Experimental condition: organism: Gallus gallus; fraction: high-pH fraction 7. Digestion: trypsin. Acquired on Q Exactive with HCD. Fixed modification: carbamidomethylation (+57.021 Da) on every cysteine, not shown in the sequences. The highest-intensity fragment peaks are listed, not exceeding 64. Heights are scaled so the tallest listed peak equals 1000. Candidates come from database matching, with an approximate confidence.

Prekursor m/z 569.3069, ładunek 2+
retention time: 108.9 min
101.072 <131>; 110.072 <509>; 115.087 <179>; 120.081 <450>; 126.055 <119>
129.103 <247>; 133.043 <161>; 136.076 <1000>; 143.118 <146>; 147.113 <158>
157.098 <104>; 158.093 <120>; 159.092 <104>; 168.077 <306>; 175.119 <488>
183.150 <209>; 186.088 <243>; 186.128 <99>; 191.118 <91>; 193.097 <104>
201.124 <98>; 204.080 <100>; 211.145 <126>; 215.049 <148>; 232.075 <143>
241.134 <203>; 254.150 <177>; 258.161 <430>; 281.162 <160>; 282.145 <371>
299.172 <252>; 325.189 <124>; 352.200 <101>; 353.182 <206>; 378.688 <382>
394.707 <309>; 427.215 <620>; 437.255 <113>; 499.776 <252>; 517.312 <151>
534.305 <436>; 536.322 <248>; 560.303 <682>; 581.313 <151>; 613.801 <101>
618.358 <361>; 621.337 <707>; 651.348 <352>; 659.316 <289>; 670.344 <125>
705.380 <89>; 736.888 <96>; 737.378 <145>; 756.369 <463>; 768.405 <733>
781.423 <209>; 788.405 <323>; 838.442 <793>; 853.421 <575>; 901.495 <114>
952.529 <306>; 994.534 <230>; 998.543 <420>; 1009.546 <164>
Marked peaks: 101.072 [a1] | 120.081 [imm. F] | 136.076 [imm. Y] | 158.093 [a2] | 168.077 [b2-18] | 175.119 [y1] | 186.088 [b2] | 281.162 [b3-18] | 282.145 [b3-17] | 299.172 [b3] | 352.200 [b4-18] | 353.182 [b4-17] | 437.255 [y3] | 534.305 [y4] | 560.303 [precursor-18(2+)] | 621.337 [y5] | 768.405 [y6] | 952.529 [y8] | 1009.546 [y9]
Sequences that fit:
1) QGLAFSPVYR, probability 0.99
Modifications: none | Chemical formula: C53H80N14O14 | Calculated monoisotopic mass: 1136.5978 Da | Explained intensity: 40% | Backbone bonds with an ion: 8 of 9 | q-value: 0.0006 | Order not shown by the fragments: V8-Y9